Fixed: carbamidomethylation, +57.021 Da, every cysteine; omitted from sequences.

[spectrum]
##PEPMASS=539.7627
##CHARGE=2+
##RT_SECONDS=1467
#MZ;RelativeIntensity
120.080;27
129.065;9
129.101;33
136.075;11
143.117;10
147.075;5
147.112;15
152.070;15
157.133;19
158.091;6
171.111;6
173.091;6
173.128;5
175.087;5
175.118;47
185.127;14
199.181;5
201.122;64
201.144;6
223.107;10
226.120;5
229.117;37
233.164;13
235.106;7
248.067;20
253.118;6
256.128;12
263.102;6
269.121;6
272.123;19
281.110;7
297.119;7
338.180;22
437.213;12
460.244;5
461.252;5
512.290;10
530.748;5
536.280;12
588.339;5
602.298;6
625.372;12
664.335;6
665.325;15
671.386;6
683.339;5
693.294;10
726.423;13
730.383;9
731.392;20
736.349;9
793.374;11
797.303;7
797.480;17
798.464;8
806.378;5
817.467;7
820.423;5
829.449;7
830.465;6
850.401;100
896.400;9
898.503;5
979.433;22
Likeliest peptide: VEGGAEVFDR, 0.99
Chemical formula: C46H71N13O17
Matched intensity: 45%
Source protein: Transmembrane protein 222 (CELE_H20J04.6, Q9N5M3)
Protein positions: 77-86
Organism: Caenorhabditis elegans
Observed mass: 1077.511 Da
Stretches of unproven order: F8-D9
Matched peaks:
850.401 → y8
201.122 → a2
175.118 → y1
229.117 → b2
120.080 → immonium F
979.433 → y9
665.325 → y5
437.213 → y3
536.280 → y4
793.374 → y7
129.065 → int(GA)
736.349 → y6
235.106 → int(FD-CO)
158.091 → y1-NH3
263.102 → int(FD)
530.748 → prec-H2O++

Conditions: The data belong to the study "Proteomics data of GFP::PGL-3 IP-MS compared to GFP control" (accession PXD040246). Biological source: Caenorhabditis elegans. Sample details: material: embryos; treatment: heat stress (26 °C); extract: GFP-Trap immunoprecipitation. Protease: trypsin. The instrument in this experiment was Orbitrap Exploris 480; ions were fragmented by HCD.